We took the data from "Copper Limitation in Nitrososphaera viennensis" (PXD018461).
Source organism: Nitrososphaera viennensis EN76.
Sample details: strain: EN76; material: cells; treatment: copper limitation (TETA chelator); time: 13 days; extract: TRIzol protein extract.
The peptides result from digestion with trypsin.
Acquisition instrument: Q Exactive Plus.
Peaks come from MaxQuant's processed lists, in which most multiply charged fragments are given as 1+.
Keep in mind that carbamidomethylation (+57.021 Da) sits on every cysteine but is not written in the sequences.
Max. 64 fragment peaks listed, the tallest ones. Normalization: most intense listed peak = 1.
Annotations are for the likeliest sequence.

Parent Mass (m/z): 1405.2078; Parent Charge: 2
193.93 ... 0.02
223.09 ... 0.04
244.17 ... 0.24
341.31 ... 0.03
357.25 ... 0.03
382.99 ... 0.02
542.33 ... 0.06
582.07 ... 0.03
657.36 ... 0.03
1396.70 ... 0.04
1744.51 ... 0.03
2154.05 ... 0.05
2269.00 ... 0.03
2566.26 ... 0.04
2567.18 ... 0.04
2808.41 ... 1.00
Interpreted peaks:
y2 +PK 244.17
y3 +L 357.25
y5 +NA 542.33
y6 +D 657.36
b26 2566.26
precursor-NH3(2+) 1396.70
Shortlist:
1) IAGATTASEAAAQSGQPLRQQDDNALPK | 0.60
2) something else | 0.40